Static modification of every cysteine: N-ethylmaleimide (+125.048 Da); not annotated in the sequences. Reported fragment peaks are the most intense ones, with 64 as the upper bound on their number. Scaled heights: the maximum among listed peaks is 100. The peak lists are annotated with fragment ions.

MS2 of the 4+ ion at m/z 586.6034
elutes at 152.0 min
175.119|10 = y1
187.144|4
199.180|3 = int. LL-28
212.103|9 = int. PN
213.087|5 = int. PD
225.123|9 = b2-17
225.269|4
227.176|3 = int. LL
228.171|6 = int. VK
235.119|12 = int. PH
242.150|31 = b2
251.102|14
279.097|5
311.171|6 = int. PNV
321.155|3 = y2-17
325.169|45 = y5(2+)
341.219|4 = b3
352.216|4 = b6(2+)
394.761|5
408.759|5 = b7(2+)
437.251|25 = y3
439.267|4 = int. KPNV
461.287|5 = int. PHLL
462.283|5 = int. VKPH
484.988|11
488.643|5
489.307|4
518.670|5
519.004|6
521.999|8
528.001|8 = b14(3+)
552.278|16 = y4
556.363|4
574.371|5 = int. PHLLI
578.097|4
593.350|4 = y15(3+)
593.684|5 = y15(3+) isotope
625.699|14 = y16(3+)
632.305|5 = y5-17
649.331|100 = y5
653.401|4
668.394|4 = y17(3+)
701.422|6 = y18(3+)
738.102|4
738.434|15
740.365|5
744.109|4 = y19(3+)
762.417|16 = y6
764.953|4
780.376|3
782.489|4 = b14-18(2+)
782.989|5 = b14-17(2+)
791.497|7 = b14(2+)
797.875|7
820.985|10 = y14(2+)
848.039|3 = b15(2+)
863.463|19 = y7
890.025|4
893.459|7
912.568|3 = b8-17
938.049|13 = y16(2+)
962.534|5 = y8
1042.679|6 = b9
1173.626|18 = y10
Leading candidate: LQVKPHLLIKPNVTLPDVYR
Certainty: 0.99
Chemical formula: C110H183N29O27 | Theoretical neutral mass: 2342.3838 Da | Mass error: +0.3 ppm | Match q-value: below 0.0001

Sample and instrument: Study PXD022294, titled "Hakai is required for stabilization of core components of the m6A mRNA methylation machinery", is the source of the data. The specimen is from Drosophila melanogaster. Experimental condition: strain: S2R+; material: cells; genotype: control knockdown (lacZ dsRNA). Digestion was done with trypsin. Precursors were fragmented using HCD; instrument: Q Exactive Plus.